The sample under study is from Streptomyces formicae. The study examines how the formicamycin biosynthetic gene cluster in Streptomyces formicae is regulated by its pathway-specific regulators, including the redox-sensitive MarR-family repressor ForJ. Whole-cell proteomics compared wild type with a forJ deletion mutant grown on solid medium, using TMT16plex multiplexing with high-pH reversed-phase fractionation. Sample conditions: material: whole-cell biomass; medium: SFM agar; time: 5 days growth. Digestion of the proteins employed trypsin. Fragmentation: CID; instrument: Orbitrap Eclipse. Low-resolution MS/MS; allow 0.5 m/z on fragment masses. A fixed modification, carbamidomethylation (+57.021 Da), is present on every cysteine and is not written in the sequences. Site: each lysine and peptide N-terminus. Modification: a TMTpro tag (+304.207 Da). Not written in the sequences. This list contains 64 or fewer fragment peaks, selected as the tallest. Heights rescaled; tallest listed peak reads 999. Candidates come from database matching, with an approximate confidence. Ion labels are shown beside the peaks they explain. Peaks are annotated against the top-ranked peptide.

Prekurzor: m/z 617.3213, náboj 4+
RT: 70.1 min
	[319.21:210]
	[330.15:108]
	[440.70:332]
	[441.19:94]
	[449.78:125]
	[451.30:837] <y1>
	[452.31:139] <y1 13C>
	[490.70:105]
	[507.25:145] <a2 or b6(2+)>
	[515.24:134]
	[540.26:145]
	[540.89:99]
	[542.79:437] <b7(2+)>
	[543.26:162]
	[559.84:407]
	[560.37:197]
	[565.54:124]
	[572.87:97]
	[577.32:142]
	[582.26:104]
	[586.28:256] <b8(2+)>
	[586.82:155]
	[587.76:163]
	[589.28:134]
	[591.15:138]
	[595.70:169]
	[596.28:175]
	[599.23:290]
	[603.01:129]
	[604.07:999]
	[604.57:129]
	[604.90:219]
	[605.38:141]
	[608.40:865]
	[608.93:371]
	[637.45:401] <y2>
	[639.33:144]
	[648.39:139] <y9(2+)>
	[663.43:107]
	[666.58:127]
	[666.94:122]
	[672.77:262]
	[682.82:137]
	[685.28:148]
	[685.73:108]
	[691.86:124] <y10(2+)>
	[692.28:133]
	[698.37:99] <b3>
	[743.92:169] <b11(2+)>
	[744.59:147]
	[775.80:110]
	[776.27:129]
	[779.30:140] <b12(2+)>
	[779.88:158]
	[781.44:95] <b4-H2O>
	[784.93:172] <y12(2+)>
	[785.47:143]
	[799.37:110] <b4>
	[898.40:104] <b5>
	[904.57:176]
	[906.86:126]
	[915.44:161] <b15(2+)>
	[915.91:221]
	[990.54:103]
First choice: ETYTVDASSEVANGTWK
ID confidence: very strong, 99%
Next best: none
Formula: C96[13C]14H170N22[15N]4O37 | Precursor error: -0.4 ppm | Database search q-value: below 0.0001 | Source protein: Neutral metalloproteinase (KY5_5586c, A0A291QGJ2) | Protein positions: 639-655 | Taxon: Streptomyces formicae | Precursor neutral mass: 2465.256 Da | Order taken from the database: E1-Y3, D6-A7, S9-V11, N13-T15